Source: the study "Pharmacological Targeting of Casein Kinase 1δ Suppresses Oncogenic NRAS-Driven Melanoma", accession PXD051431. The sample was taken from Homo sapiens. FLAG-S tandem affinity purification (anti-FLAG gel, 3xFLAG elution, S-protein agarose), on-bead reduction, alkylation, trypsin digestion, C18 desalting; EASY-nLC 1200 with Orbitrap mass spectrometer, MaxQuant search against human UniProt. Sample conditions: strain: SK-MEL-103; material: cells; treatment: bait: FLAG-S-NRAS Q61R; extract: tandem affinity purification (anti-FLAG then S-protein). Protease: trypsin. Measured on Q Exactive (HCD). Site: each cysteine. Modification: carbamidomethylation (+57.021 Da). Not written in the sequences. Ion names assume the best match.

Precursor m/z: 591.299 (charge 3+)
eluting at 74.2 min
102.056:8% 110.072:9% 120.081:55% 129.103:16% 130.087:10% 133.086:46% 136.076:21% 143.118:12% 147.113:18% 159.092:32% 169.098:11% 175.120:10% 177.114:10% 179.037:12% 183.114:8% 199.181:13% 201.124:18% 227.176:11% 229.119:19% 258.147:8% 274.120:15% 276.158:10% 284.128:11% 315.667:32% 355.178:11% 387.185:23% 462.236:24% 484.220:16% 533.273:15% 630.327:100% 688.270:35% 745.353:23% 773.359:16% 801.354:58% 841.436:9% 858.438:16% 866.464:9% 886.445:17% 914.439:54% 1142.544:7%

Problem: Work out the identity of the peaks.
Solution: 147.113 -> y1+ | 276.158 -> y2+ | 462.236 -> y3+ | 533.273 -> y4+ | 630.327 -> y5+ | 315.667 -> y5++ | 745.353 -> y6+ | 858.438 -> y7+ | 688.270 -> b5+ | 801.354 -> b6+ | 914.439 -> b7+ | 1142.544 -> b9+ | 129.103 -> y1-H2O+ | 130.087 -> y1-NH3+ | 258.147 -> y2-H2O+ | 274.120 -> a2+ | 773.359 -> a6+ | 886.445 -> a7+ | 169.098 -> int(PA) | 199.181 -> int(LL-CO) | 201.124 -> int(DL-CO) | 227.176 -> int(LL) | 229.119 -> int(DL) | 355.178 -> int(PAW) | 484.220 -> int(PAWE) | 102.056 -> imm(E) | 159.092 -> imm(W)

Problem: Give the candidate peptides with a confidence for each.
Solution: DWDRDLLLDPAWEK
Posterior probability: 99%

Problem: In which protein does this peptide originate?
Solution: Alpha-actinin-1 (ACTN1, P12814), residues 18 to 31 (shared; other genes: 2).

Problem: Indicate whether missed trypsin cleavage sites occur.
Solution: 1 found, after R4.

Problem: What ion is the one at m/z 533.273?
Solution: The peak at m/z 533.273 is the ion y4+, which here means the last 4 residues (AWEK), charge 1+.